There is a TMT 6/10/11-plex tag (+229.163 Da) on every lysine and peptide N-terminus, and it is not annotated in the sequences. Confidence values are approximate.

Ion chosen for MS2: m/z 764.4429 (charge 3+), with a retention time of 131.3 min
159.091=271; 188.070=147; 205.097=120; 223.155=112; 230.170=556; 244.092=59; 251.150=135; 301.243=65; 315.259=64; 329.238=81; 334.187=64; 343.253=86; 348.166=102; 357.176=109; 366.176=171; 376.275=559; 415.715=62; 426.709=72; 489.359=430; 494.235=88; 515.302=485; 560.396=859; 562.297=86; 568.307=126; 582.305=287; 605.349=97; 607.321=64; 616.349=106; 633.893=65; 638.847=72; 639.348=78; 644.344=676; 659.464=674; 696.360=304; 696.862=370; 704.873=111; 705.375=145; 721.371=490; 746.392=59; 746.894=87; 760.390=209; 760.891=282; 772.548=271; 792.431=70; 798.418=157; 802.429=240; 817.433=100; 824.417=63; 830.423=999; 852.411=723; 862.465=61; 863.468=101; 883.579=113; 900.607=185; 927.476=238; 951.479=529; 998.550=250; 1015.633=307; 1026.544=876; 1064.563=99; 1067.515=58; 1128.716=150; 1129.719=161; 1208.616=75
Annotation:
159.09  immonium W
223.16  internal HL-CO
230.17  cleaved tag
244.09  internal DQ
251.15  internal HL
315.26  a1
334.19  internal PVH
343.25  b1
357.18  internal LDQ
366.18  internal HLD
376.28  y1
489.36  y2
494.24  internal HLDQ
515.30  b3
560.40  y3
562.30  internal PVHLD
582.31  b8++
616.35  a4
638.85  b9++
639.35  b9++ isotope
644.34  b4
659.46  y4
696.36  b10++
696.86  b10++ isotope
760.39  b11++
760.89  b11++ isotope
772.55  y5
802.43  a5
830.42  b5
883.58  y6-NH3
900.61  y6
927.48  b6
998.55  a7
1015.63  y7
1026.54  b7
1128.72  y8
1129.72  y8 isotope
Plausible peptides:
  IGDEWPVHLDQLVALK (high)
Modifications: only the fixed ones
Monoisotopic mass: 2290.3091 Da
Bonds covered: 14 of 15
Protein's organism: Drosophila melanogaster
Residues the ladder does not order: G2-D3

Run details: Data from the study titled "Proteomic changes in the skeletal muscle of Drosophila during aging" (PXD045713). Sampled organism(s): Drosophila melanogaster. The sample: run type: fraction series; strain: w1118; material: thorax (skeletal muscle), male; mixed conditions: age 1 week and 8 weeks; fraction: 1. The digesting enzyme was trypsin. For these measurements the instrument was Orbitrap Fusion and fragmentation was done by HCD.